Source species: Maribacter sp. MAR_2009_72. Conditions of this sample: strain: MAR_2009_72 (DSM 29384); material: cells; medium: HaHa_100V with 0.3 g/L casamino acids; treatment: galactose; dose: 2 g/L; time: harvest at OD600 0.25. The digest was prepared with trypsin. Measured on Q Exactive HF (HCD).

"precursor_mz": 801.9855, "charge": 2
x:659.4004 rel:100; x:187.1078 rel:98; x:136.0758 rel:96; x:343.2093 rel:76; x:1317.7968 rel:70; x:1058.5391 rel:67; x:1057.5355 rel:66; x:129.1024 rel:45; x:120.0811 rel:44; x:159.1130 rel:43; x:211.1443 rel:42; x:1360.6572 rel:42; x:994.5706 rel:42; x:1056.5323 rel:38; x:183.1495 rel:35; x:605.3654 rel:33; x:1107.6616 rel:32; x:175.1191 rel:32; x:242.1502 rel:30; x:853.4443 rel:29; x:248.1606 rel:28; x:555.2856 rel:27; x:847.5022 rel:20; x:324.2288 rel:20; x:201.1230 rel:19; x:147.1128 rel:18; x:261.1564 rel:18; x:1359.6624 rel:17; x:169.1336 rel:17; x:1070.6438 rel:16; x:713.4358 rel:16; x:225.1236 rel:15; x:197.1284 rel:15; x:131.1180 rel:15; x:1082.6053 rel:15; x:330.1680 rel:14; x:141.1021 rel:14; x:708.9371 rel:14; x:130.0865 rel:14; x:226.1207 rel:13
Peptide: SVVPLLFNKPFITK (confidence 99%)
PTMs: none
Calculated mass: 1601.9545 Da
Precursor mass error: +1.2 ppm
Explained intensity: 45%
Precursor neutral mass: 1601.956 Da
Peak labels: 120.0811 immonium F | 129.1024 y1-H2O+ | 130.0865 y1-NH3+ | 147.1128 y1+ | 159.1130 a2+ | 187.1078 b2+ | 248.1606 y2+ | 324.2288 PLL internal | 605.3654 y5+ | 659.4004 y11++ | 708.9371 y12++ | 713.4358 PLLFNK internal | 847.5022 y7+ | 994.5706 y8+ | 1107.6616 y9+ | 1317.7968 y11+